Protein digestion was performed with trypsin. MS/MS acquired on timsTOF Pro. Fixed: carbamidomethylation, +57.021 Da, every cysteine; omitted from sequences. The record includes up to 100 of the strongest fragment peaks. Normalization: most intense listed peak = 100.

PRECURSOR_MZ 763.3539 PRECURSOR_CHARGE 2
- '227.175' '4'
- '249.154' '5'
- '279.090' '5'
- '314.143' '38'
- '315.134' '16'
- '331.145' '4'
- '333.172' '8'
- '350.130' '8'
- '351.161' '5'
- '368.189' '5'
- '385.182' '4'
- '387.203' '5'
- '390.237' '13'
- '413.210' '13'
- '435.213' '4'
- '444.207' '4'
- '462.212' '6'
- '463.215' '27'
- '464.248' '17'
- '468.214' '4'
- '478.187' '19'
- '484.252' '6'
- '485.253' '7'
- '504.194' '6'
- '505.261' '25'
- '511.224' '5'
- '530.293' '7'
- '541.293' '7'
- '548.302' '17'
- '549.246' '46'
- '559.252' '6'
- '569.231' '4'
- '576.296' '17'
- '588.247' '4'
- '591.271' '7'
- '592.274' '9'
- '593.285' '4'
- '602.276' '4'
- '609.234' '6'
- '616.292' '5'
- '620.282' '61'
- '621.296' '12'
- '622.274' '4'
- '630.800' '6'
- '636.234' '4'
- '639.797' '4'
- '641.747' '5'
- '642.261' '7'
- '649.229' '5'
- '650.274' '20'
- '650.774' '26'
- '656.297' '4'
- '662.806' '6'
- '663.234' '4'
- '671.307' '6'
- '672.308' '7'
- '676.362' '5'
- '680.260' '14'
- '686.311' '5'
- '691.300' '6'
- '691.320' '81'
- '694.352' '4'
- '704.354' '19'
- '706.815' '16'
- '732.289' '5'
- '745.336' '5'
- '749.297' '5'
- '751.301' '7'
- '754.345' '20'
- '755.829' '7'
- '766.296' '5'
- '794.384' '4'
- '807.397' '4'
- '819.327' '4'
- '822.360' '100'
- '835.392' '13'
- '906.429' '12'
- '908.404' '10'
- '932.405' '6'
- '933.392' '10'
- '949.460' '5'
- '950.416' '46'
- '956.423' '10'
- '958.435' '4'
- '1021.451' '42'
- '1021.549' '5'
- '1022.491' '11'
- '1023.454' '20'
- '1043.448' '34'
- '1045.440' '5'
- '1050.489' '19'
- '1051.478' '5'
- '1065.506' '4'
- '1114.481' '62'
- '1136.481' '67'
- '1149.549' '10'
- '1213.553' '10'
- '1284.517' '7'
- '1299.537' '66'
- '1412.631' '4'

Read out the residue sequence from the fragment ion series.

The precursor at m/z 763.3539 with charge 2+ has a neutral mass of 1524.693 Da.

y series, C-terminal end first, starting from the mass of water plus a proton (19.018):
y 333.172: +314.154 = tentatively Q + W, order unknown
y 462.212: +129.040 = E
y 549.246: +87.034 = S
y 620.282: +71.036 = A
y 691.320: +71.038 = A
y 822.360: +131.040 = M
y 950.416: +128.056 = Q
y 1021.451: +71.035 = A
y 1136.481: +115.030 = D
y 1299.537: +163.056 = Y
y 1412.631: +113.094 = L/I
The last y ion falls 113.07 short of MH+, which corresponds to L/I

Series: b; read from: N-terminus; start: a proton (1.007):
b2 227.175: +226.168 = perhaps L/I + L/I
b3 390.237: +163.062 = Y
b4 505.261: +115.024 = D
b5 576.296: +71.035 = A
b6 704.354: +128.058 = Q
b7 835.392: +131.038 = M
b8 906.429: +71.037 = A

These steps get as far as LLYDAQMAASE<gap 314.154>, leaving the gaps open. Each L may be isoleucine.

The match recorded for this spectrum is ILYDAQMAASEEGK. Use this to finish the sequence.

- EGK: calculated 314.159, observed 314.154
Its calculated mass is 1524.713 Da, and the precursor gives 1524.693.

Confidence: 99%
Matched peaks: 227.175 [b2], 333.172 [y3], 350.130 [int YDA], 390.237 [b3], 444.207 [y4-18], 462.212 [y4], 463.215 [int LYDA], 478.187 [int YDAQ], 505.261 [b4], 511.224 [y10^2], 548.302 [a5], 549.246 [y5], 576.296 [b5], 602.276 [y6-18], 620.282 [y6], 650.274 [y12^2], 650.774 [y12^2 isotope], 676.362 [a6], 691.320 [y7], 704.354 [b6], 706.815 [y13^2], 754.345 [precursor-18^2], 807.397 [a7], 822.360 [y8], 835.392 [b7], 906.429 [b8], 932.405 [y9-18], 933.392 [y9-17], 950.416 [y9], 1021.451 [y10], 1136.481 [y11], 1299.537 [y12], 1412.631 [y13]